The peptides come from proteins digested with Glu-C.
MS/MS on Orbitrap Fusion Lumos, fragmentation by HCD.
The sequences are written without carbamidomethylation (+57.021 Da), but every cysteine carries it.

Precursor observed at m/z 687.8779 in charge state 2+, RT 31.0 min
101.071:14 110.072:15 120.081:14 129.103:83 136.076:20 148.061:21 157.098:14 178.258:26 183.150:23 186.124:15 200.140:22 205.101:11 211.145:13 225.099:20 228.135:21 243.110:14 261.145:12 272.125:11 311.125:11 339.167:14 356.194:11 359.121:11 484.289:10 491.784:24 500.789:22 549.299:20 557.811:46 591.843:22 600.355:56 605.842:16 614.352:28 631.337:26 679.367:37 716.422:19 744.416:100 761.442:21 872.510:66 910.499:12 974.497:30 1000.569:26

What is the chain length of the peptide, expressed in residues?
Residue count: 11.

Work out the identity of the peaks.
101.07 [Imm-Q], 120.08 [Imm-F], 148.06 [y1], 186.12 [a2], 200.14 [int NI-CO], 228.14 [int NI], 243.11 [int QN], 261.15 [y2], 356.19 [int QNI], 484.29 [int LKQN], 491.78 [b8-H2O(2+)], 500.79 [b8(2+)], 549.30 [b9-NH3(2+)], 557.81 [b9(2+)], 605.84 [b10-NH3(2+)], 614.35 [b10(2+)], 631.34 [b5], 679.37 [p-NH3(2+)], 716.42 [a6], 744.42 [b6], 872.51 [b7], 1000.57 [b8]

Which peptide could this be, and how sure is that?
- NVRNFLKQNIE [99%]

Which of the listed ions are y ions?
y1 and y2.